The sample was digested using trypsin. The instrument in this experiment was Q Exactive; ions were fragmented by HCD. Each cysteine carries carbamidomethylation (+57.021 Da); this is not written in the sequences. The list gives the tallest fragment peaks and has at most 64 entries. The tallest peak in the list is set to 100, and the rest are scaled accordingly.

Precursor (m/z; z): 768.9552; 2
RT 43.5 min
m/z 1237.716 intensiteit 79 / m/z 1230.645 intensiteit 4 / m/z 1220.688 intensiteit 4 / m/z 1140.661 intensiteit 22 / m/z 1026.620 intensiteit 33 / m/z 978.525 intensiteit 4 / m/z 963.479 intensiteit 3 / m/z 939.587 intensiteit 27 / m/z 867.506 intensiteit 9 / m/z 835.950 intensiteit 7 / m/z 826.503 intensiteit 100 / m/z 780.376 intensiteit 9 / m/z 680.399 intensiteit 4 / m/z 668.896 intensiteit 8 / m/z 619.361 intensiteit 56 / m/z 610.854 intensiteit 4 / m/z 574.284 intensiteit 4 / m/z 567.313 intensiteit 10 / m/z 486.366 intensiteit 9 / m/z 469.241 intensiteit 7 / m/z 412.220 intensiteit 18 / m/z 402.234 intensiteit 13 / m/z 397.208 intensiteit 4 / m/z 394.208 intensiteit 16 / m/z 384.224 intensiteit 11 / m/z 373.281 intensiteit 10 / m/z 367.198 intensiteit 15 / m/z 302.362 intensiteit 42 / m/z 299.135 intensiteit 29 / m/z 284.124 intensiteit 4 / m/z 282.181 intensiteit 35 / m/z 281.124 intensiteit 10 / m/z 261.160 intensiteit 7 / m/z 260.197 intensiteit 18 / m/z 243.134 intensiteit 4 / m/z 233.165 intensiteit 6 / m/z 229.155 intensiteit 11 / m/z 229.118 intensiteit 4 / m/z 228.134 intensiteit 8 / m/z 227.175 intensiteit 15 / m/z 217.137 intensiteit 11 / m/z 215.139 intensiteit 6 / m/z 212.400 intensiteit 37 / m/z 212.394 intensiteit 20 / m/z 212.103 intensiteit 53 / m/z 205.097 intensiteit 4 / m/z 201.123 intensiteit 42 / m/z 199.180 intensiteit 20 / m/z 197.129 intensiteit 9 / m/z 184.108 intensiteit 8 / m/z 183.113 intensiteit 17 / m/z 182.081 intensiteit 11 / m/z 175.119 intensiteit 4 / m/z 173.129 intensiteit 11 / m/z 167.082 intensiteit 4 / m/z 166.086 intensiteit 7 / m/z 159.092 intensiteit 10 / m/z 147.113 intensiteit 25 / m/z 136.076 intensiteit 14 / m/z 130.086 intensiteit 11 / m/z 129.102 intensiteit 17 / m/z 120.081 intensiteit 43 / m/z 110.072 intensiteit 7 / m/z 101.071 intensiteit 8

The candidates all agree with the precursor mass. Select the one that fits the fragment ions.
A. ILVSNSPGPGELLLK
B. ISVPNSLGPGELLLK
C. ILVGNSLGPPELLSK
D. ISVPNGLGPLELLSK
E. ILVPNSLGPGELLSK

B, i.e. ISVPNSLGPGELLLK.

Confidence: confident
Peak labels: y8 826.503, y12 1237.716, y12²⁺ 619.361, PN internal 212.103, b2 201.123, b3-H2O 282.181, y10 1026.620, PNS internal 299.135, y9 939.587, y1 147.113, y11 1140.661, LL-CO internal 199.180, y2 260.197, PNSL internal 412.220, y1-H2O 129.102, b2-H2O 183.113, LL internal 227.175, a2 173.129, y1-NH3 130.086, y3 373.281, PNS-H2O internal 281.124, y4 486.366, VP internal 197.129, PN-CO internal 184.108, y13²⁺ 668.896, PNSLG internal 469.241, EL-CO internal 215.139, PGE internal 284.124, y12-NH3²⁺ 610.854, PGEL internal 397.208, y12-NH3 1220.688, EL internal 243.134